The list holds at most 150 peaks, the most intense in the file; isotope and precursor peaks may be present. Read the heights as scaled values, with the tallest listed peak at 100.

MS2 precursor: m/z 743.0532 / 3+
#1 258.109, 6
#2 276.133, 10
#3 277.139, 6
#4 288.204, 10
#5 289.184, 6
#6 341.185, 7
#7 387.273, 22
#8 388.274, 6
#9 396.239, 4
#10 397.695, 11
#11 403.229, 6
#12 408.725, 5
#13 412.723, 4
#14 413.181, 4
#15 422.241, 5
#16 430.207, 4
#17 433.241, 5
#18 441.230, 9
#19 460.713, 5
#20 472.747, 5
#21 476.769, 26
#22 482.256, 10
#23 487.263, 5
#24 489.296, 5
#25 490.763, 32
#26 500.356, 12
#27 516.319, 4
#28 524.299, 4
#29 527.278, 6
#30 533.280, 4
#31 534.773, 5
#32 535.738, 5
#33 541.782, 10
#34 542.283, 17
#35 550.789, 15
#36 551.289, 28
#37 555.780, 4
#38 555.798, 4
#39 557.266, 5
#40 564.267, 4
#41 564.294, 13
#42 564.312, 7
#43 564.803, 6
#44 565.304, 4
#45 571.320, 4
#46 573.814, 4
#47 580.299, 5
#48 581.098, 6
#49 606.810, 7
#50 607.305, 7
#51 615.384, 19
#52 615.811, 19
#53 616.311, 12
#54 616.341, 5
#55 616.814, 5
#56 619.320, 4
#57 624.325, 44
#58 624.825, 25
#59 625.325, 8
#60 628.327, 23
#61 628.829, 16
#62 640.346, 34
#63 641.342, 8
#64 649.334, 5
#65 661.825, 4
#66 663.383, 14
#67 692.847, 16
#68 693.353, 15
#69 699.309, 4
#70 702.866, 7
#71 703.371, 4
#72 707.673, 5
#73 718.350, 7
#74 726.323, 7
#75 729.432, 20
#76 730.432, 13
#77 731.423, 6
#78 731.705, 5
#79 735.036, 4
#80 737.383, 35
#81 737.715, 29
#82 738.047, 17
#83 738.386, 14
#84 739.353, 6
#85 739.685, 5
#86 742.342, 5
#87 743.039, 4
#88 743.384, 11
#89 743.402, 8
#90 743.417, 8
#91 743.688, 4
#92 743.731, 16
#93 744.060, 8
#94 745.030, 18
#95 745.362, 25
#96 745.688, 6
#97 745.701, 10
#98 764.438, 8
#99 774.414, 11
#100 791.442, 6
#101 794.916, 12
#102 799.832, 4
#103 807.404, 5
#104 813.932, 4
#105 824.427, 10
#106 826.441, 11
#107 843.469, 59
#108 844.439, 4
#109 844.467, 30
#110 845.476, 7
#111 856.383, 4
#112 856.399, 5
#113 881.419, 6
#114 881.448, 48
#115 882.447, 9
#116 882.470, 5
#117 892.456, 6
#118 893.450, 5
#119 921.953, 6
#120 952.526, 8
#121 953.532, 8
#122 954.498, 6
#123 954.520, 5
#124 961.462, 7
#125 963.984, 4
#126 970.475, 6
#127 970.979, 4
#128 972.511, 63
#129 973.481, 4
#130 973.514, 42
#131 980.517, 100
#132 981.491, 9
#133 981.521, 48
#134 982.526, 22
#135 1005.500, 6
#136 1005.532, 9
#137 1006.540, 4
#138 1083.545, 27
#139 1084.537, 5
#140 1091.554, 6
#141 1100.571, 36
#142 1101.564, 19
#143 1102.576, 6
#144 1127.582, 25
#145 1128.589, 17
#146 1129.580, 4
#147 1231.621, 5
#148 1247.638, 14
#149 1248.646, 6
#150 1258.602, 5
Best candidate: TDGRPLP(ox)AGVFQENNDLVIR
Confidence in the match: medium, 70%
Identified fragments:
- int QE, 258.109
- int FQ, 276.133
- y2, 288.204
- y3, 387.273
- y3 M+1, 388.274
- b8^2, 412.723
- b4-17, 413.181
- y7^2, 422.241
- b4, 430.207
- b9^2, 441.230
- b10^2, 490.763
- y4, 500.356
- y9-18^2, 541.782
- y9-17^2, 542.283
- y9^2, 550.789
- b11-17^2, 555.780
- b11^2, 564.294
- y5, 615.384
- y10-17^2, 615.811
- int P(ox)AGVFQ, 616.311
- b12-18^2, 619.320
- y10^2, 624.325
- y10^2 M+1, 624.825
- y10^2 M+2, 625.325
- b12^2, 628.327
- b12^2 M+1, 628.829
- b6, 640.346
- b13^2, 692.847
- b13^2 M+1, 693.353
- y6, 729.432
- y6 M+1, 730.432
- precursor-17^3, 737.383
- precursor-17^3 M+1, 737.715
- precursor-17^3 M+2, 738.047
- precursor-17^3 M+3, 738.386
- b8-17, 807.404
- b8, 824.427
- y7-17, 826.441
- y7, 843.469
- y7 M+1, 844.467
- y7 M+2, 845.476
- b9, 881.448
- b9 M+1, 882.447
- a10, 952.526
- a10 M+1, 953.532
- y8-18, 954.498
- b18^2, 970.475
- b18^2 M+1, 970.979
- y8, 972.511
- y8 M+1, 973.514
- b10, 980.517
- b10 M+1, 981.521
- b10 M+2, 982.526
- y9-17, 1083.545
- y9, 1100.571
- y9 M+1, 1101.564
- y9 M+2, 1102.576
- b11, 1127.582
- b11 M+1, 1128.589
- y10, 1247.638
- y10 M+1, 1248.646

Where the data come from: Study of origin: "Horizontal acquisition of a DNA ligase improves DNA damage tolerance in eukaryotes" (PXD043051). This sample is of Adineta vaga origin. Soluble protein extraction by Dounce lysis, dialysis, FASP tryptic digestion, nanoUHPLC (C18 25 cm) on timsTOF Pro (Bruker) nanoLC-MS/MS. Sample conditions: material: whole animal soluble protein extract. Digested with trypsin. The mass spectrometer was timsTOF Pro.